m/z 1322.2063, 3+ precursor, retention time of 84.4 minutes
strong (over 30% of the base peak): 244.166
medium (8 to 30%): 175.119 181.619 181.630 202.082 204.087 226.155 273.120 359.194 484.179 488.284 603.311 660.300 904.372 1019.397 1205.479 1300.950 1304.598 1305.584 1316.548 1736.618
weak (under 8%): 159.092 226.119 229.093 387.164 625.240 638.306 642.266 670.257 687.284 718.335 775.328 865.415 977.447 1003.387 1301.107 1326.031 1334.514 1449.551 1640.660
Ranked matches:
* NSANNWDTAFGHPQAYQGPATGDDDEWDEDWDDPK (90%)
PTMs: none
Elemental formula: C171H226N46O65
Precursor error: +4.5 ppm
Matched intensity: 63%
Cleavages seen: 15 of 34
Measured neutral mass: 3963.597 Da
Residues the ladder does not order: N1-S2, N5-W6, D7-G18, P19-T21, G22-D24, W31-D32, P34-K35
Peak annotations: [(244.166, "y2"), (359.194, "y3"), (660.300, "y5"), (775.328, "y6"), (904.372, "y7"), (1019.397, "y8"), (1205.479, "y9"), (1334.514, "y10"), (1449.551, "y11"), (1736.618, "y14"), (1003.387, "y17²⁺"), (202.082, "b2"), (273.120, "b3"), (387.164, "b4"), (687.284, "b6"), (226.155, "y2-H2O"), (484.179, "b5-NH3"), (670.257, "b6-NH3"), (226.119, "internal PQ"), (229.093, "internal NN"), (159.092, "imm W")]

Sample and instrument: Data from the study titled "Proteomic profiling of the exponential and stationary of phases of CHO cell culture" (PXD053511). The sample is from Cricetulus griseus. Sample conditions: strain: CHO-K1GS (non-antibody producing); material: cell pellet; medium: CD FortiCHO with 4 mM L-glutamine; treatment: cycloheximide before harvest; dose: 100 µg/ml for 5 min; time: 96 h (exponential phase). The peptides result from digestion with trypsin. Instrument: Orbitrap Eclipse (fragmentation by HCD).